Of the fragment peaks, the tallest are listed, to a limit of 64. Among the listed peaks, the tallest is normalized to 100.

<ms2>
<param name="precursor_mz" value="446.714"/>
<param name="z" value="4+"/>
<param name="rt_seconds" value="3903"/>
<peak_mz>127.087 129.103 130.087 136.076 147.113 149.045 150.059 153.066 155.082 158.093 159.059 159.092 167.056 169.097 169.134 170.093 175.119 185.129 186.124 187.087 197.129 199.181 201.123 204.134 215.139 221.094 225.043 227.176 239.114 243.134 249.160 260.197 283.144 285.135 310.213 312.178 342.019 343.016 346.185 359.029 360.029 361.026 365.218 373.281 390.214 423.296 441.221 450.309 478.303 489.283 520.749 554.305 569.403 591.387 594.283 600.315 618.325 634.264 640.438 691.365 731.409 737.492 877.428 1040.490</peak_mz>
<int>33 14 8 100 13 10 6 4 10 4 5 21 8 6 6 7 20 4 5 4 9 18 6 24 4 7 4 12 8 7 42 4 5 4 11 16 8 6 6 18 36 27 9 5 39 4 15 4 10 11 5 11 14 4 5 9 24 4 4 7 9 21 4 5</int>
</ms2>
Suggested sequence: NMLTHFYADHIEHR
ID confidence: high
Modifications: none
Elemental formula: C79H114N24O22S
Monoisotopic mass: 1782.8260 Da
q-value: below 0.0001
Order not fixed by the main ion series: N1-H5, A8-D9
Interpreted peaks:
ion	m/z
imm. Y	136.076
y1-17	158.093
y1	175.119
y2	312.178
y5(2+)	346.185
y3	441.221
y8(2+)	520.749
y4	554.305
y9(2+)	594.283
y5	691.365
y7	877.428
y8	1040.490

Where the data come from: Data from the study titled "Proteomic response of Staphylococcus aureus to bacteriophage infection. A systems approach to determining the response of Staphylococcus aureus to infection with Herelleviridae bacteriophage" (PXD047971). The sample is from Staphylococcus aureus. The study asks how a phage-resistant clinical Staphylococcus aureus strain of sequence type 239 responds to infection with a Herelleviridae phage. Exponential cultures were either infected with phage vB_SauM-515A1 at MOI 10 or left uninfected for 30 min, in three biological replicates, and analysed by proteomics alongside transcriptomics. Cells were lysed with lysostaphin and deoxycholate, reduced with TCEP, alkylated with chloroacetamide, precipitated with chloroform-methanol, digested with trypsin and desalted on C18. Analysis was by nanoLC reversed-phase C18 on a Q Exactive HF-X with nano-ESI. The sample: strain: SA191REV (sequence type 239); material: cells; medium: LB. The protease used was trypsin.